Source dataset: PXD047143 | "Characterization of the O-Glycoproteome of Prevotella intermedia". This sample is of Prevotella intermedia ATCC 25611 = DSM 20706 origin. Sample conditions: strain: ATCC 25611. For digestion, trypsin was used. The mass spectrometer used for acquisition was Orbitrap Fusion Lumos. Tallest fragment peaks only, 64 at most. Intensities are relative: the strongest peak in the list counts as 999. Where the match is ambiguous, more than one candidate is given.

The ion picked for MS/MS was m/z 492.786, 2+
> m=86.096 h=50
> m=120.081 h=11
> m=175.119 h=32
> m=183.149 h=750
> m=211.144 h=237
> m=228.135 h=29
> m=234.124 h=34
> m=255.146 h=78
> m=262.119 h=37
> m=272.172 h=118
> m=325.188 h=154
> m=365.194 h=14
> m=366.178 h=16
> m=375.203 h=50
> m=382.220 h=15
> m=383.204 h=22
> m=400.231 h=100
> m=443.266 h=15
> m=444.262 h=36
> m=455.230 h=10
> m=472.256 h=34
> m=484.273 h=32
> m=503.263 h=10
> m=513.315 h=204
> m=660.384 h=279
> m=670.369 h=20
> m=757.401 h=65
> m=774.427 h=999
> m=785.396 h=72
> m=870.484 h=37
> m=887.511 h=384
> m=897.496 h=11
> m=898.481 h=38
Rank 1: PLNFIQPR
Probability correct: 99%
Other candidates: none
Chemical formula: C46H73N13O11; Calculated monoisotopic mass: 983.5553 Da; Backbone bonds with an ion: 7 of 7; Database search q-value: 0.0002; Specificity: one end was not made by the enzyme; Order taken from the database: none
Fragment assignments: [(175.119, "y1 +R"), (272.172, "y2 +P"), (400.231, "y3 +Q"), (513.315, "y4 +I"), (660.384, "y5 +F"), (774.427, "y6 +N"), (887.511, "y7 +L"), (444.262, "y7^2"), (211.144, "b2 +PL"), (325.188, "b3 +N"), (472.256, "b4 +F"), (255.146, "y2-NH3"), (382.220, "y3-H2O"), (383.204, "y3-NH3"), (757.401, "y6-NH3"), (870.484, "y7-NH3"), (455.230, "b4-NH3"), (183.149, "a2"), (484.273, "precursor-NH3^2"), (228.135, "internal LN"), (234.124, "internal NF-CO"), (262.119, "internal NF"), (375.203, "internal LNF"), (503.263, "internal NFIQ"), (86.096, "L/I immonium"), (120.081, "F immonium")]